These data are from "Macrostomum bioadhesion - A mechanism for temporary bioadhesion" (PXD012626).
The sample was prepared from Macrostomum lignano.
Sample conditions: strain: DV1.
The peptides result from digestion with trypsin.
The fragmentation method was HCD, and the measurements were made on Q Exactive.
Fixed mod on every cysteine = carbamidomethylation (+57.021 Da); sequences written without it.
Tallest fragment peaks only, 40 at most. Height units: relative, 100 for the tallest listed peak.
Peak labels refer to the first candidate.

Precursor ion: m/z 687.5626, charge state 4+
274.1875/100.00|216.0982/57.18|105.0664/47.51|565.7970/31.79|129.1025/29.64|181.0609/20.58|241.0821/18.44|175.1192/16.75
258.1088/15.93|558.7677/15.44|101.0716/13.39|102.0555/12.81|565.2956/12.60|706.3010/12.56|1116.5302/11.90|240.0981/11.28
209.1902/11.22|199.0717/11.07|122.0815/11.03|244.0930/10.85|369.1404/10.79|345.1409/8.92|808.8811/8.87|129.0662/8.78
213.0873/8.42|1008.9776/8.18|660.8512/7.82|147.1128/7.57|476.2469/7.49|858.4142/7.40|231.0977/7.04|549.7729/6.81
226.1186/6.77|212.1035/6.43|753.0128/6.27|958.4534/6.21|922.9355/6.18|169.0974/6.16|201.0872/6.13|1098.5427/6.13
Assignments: 175.1192 y1 +R | 274.1875 y2 +V | 476.2469 y4 +SD | 706.3010 y6 +DD | 1116.5302 y10 | 558.7677 y10²⁺ | 808.8811 y14²⁺ | 858.4142 y15²⁺ +V | 922.9355 y16²⁺ +E | 958.4534 y17²⁺ +A | 1008.9776 y18²⁺ +T | 216.0982 b2 +SQ | 345.1409 b3 +E | 199.0717 b2-NH3 | 201.0872 internal-AE | 212.1035 internal-PN | 213.0873 internal-ET-H2O | 231.0977 internal-ET | 240.0981 internal-QE-H2O | 258.1088 internal-QE | 101.0716 immonium Q | 102.0555 immonium E
Top candidate: SQEEQETAEVNKEEPNAKDDSDVR, confident, 99%
Chemical formula: C109H175N33O50 | Monoisotopic mass: 2746.2166 Da | Intensity explained: 58% | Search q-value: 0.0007 | Protein match: Ig-like domain-containing protein (A0A1I8G0Z5) | Residues: 371-394 | Organism: Macrostomum lignano | Observed mass: 2746.221 Da